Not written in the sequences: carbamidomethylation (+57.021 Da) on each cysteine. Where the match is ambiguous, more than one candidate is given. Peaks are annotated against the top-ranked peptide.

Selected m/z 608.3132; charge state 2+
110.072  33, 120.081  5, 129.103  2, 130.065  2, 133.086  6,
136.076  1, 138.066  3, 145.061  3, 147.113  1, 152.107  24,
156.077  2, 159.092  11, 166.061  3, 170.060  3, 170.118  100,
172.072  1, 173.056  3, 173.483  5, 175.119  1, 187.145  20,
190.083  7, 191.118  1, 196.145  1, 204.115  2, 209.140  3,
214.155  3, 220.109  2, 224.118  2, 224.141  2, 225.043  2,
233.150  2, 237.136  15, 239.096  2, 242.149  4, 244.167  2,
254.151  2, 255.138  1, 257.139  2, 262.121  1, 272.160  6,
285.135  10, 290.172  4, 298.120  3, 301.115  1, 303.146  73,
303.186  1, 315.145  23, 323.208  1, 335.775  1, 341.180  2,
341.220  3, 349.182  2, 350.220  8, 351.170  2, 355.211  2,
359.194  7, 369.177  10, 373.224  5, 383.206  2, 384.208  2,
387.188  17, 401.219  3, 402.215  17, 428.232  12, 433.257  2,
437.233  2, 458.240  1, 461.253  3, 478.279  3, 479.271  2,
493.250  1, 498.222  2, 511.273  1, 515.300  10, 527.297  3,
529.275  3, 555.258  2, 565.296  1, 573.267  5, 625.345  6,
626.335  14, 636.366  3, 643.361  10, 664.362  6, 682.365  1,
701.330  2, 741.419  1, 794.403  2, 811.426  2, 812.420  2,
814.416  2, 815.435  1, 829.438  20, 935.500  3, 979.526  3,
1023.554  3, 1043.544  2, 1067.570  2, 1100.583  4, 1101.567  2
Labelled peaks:
110.072 H immonium
120.081 F immonium
145.061 a2+
159.092 W immonium
173.056 b2+
285.135 y2-H2O+
303.146 y2+
341.220 internal QIV
350.220 internal IVH
351.170 b5++
359.194 a3+
369.177 b3-H2O+
387.188 b3+
402.215 y3+
428.232 internal WQI
458.240 internal GK[+86.0368]W
478.279 internal QIVH
515.300 y4+
527.297 internal WQIV
529.275 internal K[+86.0368]WQ
555.258 b4-H2O+
573.267 b4+
626.335 y5-NH3+
643.361 y5+
701.330 b5+
812.420 y6-NH3+
814.416 b6+
829.438 y6+
1100.583 y8+
Plausible peptides:
- DGK[+86.0368]WQIVHF	strong
Chemical formula: C58H82N14O15; Theoretical neutral mass: 1214.6084 Da; Precursor mass error: +2.8 ppm; Backbone bonds with an ion: 7 of 8; From protein: Calcium/calmodulin-dependent protein kinase type II subunit alpha (Camk2a, P11798); Protein positions: 459-467; Protein's organism: Mus musculus; Cleavage: one end was not made by the enzyme

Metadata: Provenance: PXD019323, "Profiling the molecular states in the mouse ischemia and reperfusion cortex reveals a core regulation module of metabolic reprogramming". Sample source (organism): Mus musculus. Cleavage enzyme: trypsin. Acquisition details: instrument Q Exactive Plus, fragmentation HCD.